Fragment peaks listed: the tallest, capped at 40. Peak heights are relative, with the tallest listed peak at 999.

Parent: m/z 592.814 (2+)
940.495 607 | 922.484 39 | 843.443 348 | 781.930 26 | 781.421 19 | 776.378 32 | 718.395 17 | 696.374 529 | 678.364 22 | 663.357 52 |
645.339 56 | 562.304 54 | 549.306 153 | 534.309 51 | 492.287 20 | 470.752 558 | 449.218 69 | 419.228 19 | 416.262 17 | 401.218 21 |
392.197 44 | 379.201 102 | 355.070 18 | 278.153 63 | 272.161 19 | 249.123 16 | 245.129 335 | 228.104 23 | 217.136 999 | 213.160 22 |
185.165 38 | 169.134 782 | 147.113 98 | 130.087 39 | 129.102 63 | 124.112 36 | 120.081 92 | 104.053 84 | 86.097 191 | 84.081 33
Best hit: LMPFFGLTMK (99%)
Molecular formula: C57H89N11O12S2 | Share of listed intensity explained: 79% | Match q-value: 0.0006 | Order not shown by the fragments: L1-M2
Fragment assignments: {"immonium K-17": 84.081, "immonium L/I": 86.097, "immonium M": 104.053, "immonium F": 120.081, "y1-18": 129.102, "y1-17": 130.087, "y1": 147.113, "a2": 217.136, "b2": 245.129, "GLT internal": 272.161, "y2": 278.153, "y3": 379.201, "PFF internal": 392.197, "FGLT internal": 419.228, "PFFG internal": 449.218, "y8^2": 470.752, "y4": 492.287, "y5": 549.306, "PFFGL internal": 562.304, "y6-18": 678.364, "y6": 696.374, "y7": 843.443, "y8-18": 922.484, "y8": 940.495}

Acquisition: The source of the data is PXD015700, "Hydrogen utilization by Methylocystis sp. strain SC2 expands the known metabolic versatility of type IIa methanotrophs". The biological material was derived from Methylocystis hydrogenophila. The enzyme used for digestion was trypsin. Mass spectrometer used: Q Exactive.